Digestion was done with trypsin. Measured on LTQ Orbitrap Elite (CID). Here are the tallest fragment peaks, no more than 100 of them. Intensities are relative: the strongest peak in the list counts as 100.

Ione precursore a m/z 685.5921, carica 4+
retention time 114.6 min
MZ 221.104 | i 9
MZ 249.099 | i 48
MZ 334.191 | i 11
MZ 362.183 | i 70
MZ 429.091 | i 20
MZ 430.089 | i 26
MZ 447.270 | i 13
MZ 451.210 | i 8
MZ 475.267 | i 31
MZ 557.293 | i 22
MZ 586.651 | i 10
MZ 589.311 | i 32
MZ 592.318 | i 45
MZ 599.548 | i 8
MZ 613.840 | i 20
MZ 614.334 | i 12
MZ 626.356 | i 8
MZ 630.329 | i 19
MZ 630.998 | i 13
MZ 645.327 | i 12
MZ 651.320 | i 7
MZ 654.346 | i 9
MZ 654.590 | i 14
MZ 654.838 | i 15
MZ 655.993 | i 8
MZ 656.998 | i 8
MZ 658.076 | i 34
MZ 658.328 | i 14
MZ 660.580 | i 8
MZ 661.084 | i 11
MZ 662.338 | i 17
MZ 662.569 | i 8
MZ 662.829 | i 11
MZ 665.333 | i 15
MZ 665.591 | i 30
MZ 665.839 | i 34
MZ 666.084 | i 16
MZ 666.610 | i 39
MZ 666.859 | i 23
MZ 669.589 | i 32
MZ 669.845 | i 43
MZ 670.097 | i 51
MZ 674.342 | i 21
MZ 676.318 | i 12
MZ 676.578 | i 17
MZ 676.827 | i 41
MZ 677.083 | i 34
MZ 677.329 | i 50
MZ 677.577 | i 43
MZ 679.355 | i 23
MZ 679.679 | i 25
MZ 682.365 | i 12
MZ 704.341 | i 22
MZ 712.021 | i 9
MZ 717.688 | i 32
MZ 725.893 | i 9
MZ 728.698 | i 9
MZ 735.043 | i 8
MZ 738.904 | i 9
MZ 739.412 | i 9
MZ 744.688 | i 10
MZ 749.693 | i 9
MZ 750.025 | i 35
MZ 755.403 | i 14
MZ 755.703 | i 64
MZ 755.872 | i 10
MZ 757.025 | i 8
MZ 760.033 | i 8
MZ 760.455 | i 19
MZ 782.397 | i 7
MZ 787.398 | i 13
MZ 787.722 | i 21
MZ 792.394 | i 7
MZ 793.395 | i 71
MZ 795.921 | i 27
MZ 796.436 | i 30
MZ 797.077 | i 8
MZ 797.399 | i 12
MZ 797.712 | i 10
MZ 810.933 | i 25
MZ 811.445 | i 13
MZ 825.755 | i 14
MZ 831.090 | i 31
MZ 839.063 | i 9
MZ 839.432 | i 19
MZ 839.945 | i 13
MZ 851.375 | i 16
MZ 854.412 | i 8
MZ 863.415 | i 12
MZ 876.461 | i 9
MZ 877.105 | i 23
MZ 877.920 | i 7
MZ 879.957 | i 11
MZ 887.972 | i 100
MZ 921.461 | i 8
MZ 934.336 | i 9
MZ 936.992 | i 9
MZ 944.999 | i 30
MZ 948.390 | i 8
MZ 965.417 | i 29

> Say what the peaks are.
221.104 → a2
249.099 → b2
334.191 → a3
362.183 → b3
447.270 → a4
475.267 → b4
557.293 → y9 2+
589.311 → b5
592.318 → y15 3+
613.840 → y10 2+
630.329 → y16 3+
669.589 → parent-CH4SO 4+
669.845 → parent-CH4SO 4+ isotope
670.097 → parent-CH4SO 4+ 2nd isotope
682.365 → y11 2+
704.341 → b6
717.688 → y18 3+
738.904 → y12 2+
739.412 → y12 2+ isotope
755.703 → y19 3+
793.395 → y20 3+
795.921 → y13 2+
831.090 → y21 3+
851.375 → b7
887.972 → y15 2+
944.999 → y16 2+
948.390 → b8-NH3
965.417 → b8

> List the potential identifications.
1. [-17.0265]-QHILNDM[+15.9949]NPSNLHLFISAYNSRR | 0.99

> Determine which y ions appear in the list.
y9, y10, y11, y12, y13, y15, y16, y18, y19, y20 and y21.

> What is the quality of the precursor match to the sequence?
Calculated m/z 685.5910 implies an error of +1.7 ppm.

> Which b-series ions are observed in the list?
b2, b3, b4, b5, b6, b7 and b8.